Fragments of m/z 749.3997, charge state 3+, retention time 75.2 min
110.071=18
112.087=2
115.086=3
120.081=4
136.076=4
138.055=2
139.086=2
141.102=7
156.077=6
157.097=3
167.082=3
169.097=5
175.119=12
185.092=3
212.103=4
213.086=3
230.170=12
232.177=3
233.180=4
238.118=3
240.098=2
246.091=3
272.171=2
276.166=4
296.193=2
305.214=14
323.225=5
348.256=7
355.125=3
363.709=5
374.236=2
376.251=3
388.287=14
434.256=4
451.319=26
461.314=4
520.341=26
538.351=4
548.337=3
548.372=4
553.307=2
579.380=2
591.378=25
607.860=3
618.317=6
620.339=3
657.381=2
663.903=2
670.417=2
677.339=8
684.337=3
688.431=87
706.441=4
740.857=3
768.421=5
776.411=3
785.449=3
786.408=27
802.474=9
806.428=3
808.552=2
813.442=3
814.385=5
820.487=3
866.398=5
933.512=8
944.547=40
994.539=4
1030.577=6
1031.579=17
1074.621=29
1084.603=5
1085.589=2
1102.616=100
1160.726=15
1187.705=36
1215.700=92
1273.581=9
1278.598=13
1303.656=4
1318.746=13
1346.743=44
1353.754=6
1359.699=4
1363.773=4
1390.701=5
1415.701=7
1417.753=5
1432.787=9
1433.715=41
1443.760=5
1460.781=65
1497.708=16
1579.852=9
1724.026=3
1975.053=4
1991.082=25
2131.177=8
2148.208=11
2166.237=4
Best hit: [TMTpro]-RPISADSAIMNPAS[Phospho]K[TMTpro]
P(correct): 99%
Molecular formula: C81[13C]14H163N22[15N]4O31PS; Monoisotopic mass: 2245.1787 Da; Precursor mass error: -0.6 ppm; Cleavages seen: 9 of 14; Order not fixed by the main ion series: P2-D6, P12-A13
Assignments: 451.319 is y_1 | 618.317 is y_2 | 786.408 is y_4 | 461.314 is b_1 | 944.547 is b_6 | 1031.579 is b_7 | 1102.616 is b_8 | 1215.700 is b_9 | 1346.743 is b_10 | 1460.781 is b_11 | 520.341 is y_2-H3PO4 | 591.378 is y_3-H3PO4 | 296.193 is y_3-H3PO4^2 | 688.431 is y_4-H3PO4 | 802.474 is y_5-H3PO4 | 933.512 is y_6-H3PO4 | 1084.603 is b_8-H2O | 1085.589 is b_8-NH3 | 1443.760 is b_11-NH3 | 806.428 is b_13-NH3^2 | 1074.621 is a_8 | 1187.705 is a_9 | 1318.746 is a_10 | 1432.787 is a_11 | 141.102 is int(PA-CO) | 169.097 is int(PA) | 212.103 is int(NP) | 246.091 is int(MN) | 112.087 is Imm-R-NH3 | 305.214 is whole tag

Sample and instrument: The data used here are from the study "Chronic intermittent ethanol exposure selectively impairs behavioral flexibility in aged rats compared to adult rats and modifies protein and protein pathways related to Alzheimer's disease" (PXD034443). Sample origin: Rattus norvegicus. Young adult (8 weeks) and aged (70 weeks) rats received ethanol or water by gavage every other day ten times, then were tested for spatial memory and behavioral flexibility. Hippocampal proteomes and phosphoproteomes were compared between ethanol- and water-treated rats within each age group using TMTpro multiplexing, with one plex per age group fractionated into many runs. The sample: material: hippocampus; time: aged (70 weeks old at start); extract: phosphopeptide enrichment; tmt mix: ethanol gavage and water gavage rats; fraction: 4. Enzymatic digestion was performed using trypsin. The experiment used Q Exactive HF as its mass spectrometer.